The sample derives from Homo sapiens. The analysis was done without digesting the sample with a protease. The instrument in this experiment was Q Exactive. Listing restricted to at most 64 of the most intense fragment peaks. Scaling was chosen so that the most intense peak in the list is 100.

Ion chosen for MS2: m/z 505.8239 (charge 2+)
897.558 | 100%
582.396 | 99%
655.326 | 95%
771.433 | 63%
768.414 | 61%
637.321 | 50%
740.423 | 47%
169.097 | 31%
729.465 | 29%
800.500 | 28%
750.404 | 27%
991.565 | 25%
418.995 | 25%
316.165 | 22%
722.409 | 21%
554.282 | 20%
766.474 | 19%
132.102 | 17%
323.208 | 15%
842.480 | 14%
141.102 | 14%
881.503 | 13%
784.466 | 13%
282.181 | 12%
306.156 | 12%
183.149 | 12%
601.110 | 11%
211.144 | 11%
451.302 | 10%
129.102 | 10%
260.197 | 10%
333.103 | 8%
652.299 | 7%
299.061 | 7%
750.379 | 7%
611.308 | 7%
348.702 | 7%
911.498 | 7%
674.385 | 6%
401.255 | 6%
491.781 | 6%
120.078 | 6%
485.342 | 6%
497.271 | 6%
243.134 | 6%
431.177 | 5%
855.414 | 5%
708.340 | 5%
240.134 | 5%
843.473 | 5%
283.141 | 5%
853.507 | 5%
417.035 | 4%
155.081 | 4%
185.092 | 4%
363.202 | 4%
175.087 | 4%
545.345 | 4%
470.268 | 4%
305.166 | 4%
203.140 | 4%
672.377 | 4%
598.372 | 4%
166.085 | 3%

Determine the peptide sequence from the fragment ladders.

The precursor appears at m/z 505.8239 with charge 2+; its neutral mass is 1009.633 Da.

y ions read from the C-terminal end; the starting point is water plus a proton (19.018):
y1 132.102: +113.084 = L/I
y2 260.197: +128.095 = K
y4 485.342: +225.145 = a gap that fits K + P (order open)
y5 582.396: +97.054 = P
y6 729.465: +147.069 = F
y7 800.500: +71.035 = A
y8 897.558: +97.058 = P
Taking the last y ion from MH+ leaves 113.08 = L/I

Reading from the N-terminal end, the b series starts at a proton (1.007):
b2 211.144: +210.137 = a gap that fits L/I + P (order open)
b3 282.181: +71.037 = A

Together the steps give LPAFP<225.145>KL, with each open stretch written as its mass. Read L as L or I.

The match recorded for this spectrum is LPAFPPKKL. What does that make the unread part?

Gap 225.145 -> PK (225.148)
Whole peptide: calculated 1009.632 Da, measured 1009.633.

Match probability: 0.99
Fragment assignments: y1 (132.102), y2 (260.197), y4 (485.342), y5 (582.396), y6 (729.465), y7 (800.500), y8 (897.558), b2 (211.144), b3 (282.181), a2 (183.149), internal-PAF (316.165), internal-PPK (323.208), internal-PPKK (451.302), immonium F (120.078)